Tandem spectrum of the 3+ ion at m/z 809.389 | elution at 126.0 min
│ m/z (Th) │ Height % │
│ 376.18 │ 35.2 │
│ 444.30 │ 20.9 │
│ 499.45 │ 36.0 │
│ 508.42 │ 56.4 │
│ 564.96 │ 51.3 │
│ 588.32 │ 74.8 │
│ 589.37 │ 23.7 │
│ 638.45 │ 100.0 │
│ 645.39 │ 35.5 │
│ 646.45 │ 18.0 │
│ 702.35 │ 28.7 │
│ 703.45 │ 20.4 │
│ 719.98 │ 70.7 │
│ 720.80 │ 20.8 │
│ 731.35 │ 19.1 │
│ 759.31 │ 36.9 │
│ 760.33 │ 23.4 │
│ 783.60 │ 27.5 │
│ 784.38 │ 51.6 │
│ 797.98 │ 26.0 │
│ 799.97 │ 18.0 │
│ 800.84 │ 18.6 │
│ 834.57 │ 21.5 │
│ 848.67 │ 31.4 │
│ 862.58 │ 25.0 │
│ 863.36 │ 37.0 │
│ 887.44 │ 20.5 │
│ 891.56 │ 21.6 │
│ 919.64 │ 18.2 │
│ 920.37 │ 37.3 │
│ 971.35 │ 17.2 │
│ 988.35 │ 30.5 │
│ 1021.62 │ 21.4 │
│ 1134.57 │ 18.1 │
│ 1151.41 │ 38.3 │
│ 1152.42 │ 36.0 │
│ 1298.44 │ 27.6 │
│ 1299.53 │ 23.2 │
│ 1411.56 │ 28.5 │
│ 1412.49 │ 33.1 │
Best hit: IDC[Carbamidomethyl]DNLEQYFIQQGGGPDK[TMT6plex]
ID confidence: secure
Modifications: carbamidomethylation on C3 and a TMT 6/10/11-plex tag on K19; Elemental formula: C102[13C]4H161N26[15N]O36S; Calculated monoisotopic mass: 2425.1423 Da; Share of listed intensity explained: 75%; From protein: ATP-dependent RNA helicase DDX1 (DDX1, Q92499); Observed mass: 2425.145 Da
Assigned peaks: 376.18 (y1+), 588.32 (y3+), 645.39 (y4+), 702.35 (y5+), 759.31 (y6+), 887.44 (y7+), 444.30 (y7++), 508.42 (y8++), 564.96 (y9++), 638.45 (y10++), 719.98 (y11++), 784.38 (y12++), 848.67 (y13++), 731.35 (b6+), 988.35 (b8+), 1151.41 (b9+), 1298.44 (b10+), 1411.56 (b11+), 834.57 (b13++), 863.36 (b14++), 891.56 (b15++), 920.37 (b16++), 971.35 (b8-NH3+), 589.37 (y3+ iso1), 646.45 (y4+ iso1), 760.33 (y6+ iso1), 1299.53 (b10+ iso1)

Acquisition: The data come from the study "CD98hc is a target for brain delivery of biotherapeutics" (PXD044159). Derived from Homo sapiens. The protein sample was treated with trypsin for digestion. Acquisition details: instrument Orbitrap Fusion, fragmentation CID. Expect fragment mass errors of up to 0.5 m/z.